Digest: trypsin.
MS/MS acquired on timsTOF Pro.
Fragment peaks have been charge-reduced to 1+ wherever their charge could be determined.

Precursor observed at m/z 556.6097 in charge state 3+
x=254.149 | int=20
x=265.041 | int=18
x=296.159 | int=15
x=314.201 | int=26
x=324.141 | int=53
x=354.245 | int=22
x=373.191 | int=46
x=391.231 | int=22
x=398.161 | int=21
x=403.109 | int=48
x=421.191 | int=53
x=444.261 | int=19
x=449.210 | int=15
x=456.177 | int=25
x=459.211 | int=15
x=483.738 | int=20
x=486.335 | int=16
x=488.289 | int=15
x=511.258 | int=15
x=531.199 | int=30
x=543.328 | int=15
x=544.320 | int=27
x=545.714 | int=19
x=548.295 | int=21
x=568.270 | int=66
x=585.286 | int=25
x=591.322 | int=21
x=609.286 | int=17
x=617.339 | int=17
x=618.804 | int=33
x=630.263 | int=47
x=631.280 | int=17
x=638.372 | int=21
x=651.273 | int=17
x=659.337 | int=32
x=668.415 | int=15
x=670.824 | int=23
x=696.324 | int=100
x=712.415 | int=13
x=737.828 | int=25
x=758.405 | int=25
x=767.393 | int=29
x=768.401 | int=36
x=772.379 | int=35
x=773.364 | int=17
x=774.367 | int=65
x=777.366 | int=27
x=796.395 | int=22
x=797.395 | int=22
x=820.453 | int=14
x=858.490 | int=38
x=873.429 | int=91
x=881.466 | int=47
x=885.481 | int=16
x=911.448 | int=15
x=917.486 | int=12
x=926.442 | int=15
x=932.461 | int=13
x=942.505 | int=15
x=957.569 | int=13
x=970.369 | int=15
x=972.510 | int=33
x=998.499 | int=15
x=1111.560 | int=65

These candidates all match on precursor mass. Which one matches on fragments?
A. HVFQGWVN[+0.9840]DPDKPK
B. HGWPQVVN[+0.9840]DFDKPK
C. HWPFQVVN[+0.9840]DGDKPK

Final answer: C, HWPFQVVN[+0.9840]DGDKPK.

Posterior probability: 0.98
Fragment ions: 324.141 [b2]; 373.191 [PFQ internal]; 403.109 [N[+0.9840]DGD internal]; 421.191 [b3]; 544.320 [y5]; 568.270 [b4]; 659.337 [y6]; 696.324 [b5]; 774.367 [y7]; 873.429 [y8]; 972.510 [y9]